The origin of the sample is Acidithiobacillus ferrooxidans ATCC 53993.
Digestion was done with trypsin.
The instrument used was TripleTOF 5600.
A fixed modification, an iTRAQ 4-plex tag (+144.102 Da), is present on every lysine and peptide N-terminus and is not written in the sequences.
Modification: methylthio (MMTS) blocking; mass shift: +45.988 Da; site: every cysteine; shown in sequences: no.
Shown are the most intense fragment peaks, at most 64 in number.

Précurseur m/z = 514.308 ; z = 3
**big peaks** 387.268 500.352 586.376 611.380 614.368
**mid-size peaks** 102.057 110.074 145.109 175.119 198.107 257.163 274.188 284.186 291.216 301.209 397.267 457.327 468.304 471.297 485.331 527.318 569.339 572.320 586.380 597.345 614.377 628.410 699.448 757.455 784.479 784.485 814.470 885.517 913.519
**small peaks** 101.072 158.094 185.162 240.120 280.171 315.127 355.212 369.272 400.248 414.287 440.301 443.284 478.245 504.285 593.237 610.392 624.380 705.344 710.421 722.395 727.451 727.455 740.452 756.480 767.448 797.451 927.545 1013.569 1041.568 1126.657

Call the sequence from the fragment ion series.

The uncharged mass of the precursor at m/z 514.308 (3+) is 1539.902 Da.

y ions: C-terminus first, starting mass water plus a proton (19.018):
y1 175.119: +156.101 = R
y2 274.188: +99.069 = V
y3 387.268: +113.080 = L/I
y4 500.352: +113.084 = L/I
y5 628.410: +128.058 = Q
y6 757.455: +129.045 = E
y7 814.470: +57.015 = G
y8 927.545: +113.075 = L/I
Step from the final y ion to the whole peptide (MH+): 613.36 = residues left unassigned

b ions, from the N-terminus, starting at a proton (1.007):
b1 301.209: +300.202 = R with the terminal +144.10
b2 414.287: +113.078 = L/I
b3 485.331: +71.044 = A
b4 614.377: +129.046 = E
b5 727.455: +113.078 = L/I
b6 784.479: +57.024 = G
b7 913.519: +129.040 = E
b8 1041.568: +128.049 = Q

The peptide in the match is RIAELGEQLIVR, at 1539.922 Da by calculation. Caveat: nothing in these steps tells L from I.

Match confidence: 99%
Fragment ions:
101.07 immonium Q
145.11 cleaved tag
158.09 y1-NH3
175.12 y1
257.16 y2-NH3
274.19 y2
301.21 b1
315.13 internal GEQ
387.27 y3
397.27 b2-NH3
414.29 b2
468.30 b3-NH3
485.33 b3
500.35 y4
586.38 a4
597.35 b4-NH3
611.38 y5-NH3
614.38 b4
628.41 y5
710.42 b5-NH3
727.46 b5
756.48 a6
757.46 y6
767.45 b6-NH3
784.48 b6
797.45 y7-NH3
814.47 y7
885.52 a7
913.52 b7
927.55 y8
1041.57 b8